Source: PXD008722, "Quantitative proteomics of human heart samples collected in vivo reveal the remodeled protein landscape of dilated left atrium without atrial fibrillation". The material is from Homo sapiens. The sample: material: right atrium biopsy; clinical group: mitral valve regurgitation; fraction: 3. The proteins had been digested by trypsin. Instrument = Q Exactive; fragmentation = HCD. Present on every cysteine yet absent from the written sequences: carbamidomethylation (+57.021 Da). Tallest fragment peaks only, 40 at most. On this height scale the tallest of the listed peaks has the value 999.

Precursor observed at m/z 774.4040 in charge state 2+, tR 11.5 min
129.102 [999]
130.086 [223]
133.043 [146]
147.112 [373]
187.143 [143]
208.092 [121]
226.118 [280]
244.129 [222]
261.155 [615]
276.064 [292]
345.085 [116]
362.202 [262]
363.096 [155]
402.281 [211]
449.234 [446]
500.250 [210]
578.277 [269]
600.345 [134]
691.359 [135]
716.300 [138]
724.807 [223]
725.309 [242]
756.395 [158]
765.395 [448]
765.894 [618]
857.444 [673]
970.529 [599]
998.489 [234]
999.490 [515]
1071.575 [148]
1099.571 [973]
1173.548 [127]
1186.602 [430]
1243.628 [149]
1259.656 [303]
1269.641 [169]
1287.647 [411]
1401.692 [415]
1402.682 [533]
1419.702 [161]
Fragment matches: 147.11 y(1)+ +K, 261.16 y(2)+ +N, 362.20 y(3)+ +T, 449.23 y(4)+ +S, 578.28 y(5)+ +E, 691.36 y(6)+ +I, 600.35 b(5)+, 857.44 b(7)+ +QE, 970.53 b(8)+ +I, 1099.57 b(9)+ +E, 1186.60 b(10)+ +S, 1287.65 b(11)+ +T, 1401.69 b(12)+ +N, 129.10 y(1)-H2O+, 130.09 y(1)-NH3+, 244.13 y(2)-NH3+, 1269.64 b(11)-H2O+, 187.14 a(2)+, 1071.58 a(9)+, 1259.66 a(11)+, 765.40 parent-H2O++, 765.89 parent-NH3++
Plausible peptides:
1) LTTQRQEIESTNK	0.99
Modified residues: none
Calculated monoisotopic mass: 1546.7951 Da
Precursor mass error: -1.1 ppm
Explained intensity: 69%
Backbone bonds with an ion: 7 of 12
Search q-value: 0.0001
Species: Homo sapiens